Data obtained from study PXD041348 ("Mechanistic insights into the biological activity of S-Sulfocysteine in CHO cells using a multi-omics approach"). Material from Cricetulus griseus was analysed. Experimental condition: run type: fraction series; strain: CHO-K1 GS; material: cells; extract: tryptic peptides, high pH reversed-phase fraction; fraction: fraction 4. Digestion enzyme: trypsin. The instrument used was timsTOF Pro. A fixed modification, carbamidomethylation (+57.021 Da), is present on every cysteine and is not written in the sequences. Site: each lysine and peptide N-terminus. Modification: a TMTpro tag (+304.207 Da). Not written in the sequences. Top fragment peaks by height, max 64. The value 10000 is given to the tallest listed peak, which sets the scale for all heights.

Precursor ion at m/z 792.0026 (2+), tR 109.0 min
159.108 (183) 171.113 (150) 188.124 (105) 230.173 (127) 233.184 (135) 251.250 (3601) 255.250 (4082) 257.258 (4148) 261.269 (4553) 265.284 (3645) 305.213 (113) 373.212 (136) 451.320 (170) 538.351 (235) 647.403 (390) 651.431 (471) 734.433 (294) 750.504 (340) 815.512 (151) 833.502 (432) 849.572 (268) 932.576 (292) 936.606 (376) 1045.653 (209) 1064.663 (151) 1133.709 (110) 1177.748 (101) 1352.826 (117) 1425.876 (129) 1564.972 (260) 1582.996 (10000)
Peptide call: TLQSVVLSK
Assignment confidence: highly likely
Mods: only the fixed ones | Formula: C59[13C]14H129N13[15N]4O20 | Precursor error: -2.8 ppm | Share of listed intensity explained: 39% | Bonds covered: 8 of 8 | Precursor neutral mass: 1581.991 Da | Residues the ladder does not order: none
Matched peaks:
159.108 (183)[unknown] 171.113 (150)[unknown] 188.124 (105)[unknown] 230.173 (127)[unknown] 233.184 (135)[unknown] 251.250 (3601)[unknown] 255.250 (4082)[unknown] 257.258 (4148)[unknown] 261.269 (4553)[unknown] 265.284 (3645)[unknown] 305.213 (113)[cleaved tag] 373.212 (136)[unknown] 451.320 (170)[y1] 538.351 (235)[y2] 647.403 (390)[b3] 651.431 (471)[y3] 734.433 (294)[b4] 750.504 (340)[y4] 815.512 (151)[unknown] 833.502 (432)[b5] 849.572 (268)[y5] 932.576 (292)[b6] 936.606 (376)[y6] 1045.653 (209)[b7] 1064.663 (151)[y7] 1133.709 (110)[unknown] 1177.748 (101)[y8] 1352.826 (117)[unknown] 1425.876 (129)[unknown] 1564.972 (260)[unknown] 1582.996 (10000)[prec]